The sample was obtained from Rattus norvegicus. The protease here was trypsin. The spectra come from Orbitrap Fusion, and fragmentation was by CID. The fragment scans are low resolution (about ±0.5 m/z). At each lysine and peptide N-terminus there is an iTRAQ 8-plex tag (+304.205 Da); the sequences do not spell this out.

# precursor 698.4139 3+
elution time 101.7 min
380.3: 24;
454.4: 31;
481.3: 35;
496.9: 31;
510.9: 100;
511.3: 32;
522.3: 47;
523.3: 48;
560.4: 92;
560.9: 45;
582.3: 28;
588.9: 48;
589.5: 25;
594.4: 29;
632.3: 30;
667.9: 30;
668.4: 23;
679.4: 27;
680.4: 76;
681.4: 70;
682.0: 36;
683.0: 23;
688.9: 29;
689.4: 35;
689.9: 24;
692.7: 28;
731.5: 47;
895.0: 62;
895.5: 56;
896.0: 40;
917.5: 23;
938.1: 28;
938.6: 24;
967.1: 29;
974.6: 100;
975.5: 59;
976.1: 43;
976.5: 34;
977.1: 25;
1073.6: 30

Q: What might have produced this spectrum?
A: KLGLVGWVQNTNR [confident]

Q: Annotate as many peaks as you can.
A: 632.3 y5, 917.5 y7, 974.6 y8, 1073.6 y9, 454.4 b3^2+, 510.9 b4^2+, 560.4 b5^2+, 588.9 b6^2+, 682.0 b7^2+, 731.5 y6 or b8^2+, 692.7 parent-H2O^3+, 975.5 y8 13C

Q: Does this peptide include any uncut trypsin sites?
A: The enzyme failed to cut after K1, giving a count of 1.

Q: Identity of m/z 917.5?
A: The identity of the m/z 917.5 peak is y7: the last 7 residues (WVQNTNR), charge 1+.

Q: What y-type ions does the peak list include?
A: y5, y7, y8 and y9.

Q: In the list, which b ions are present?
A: b3, b4, b5, b6 and b7.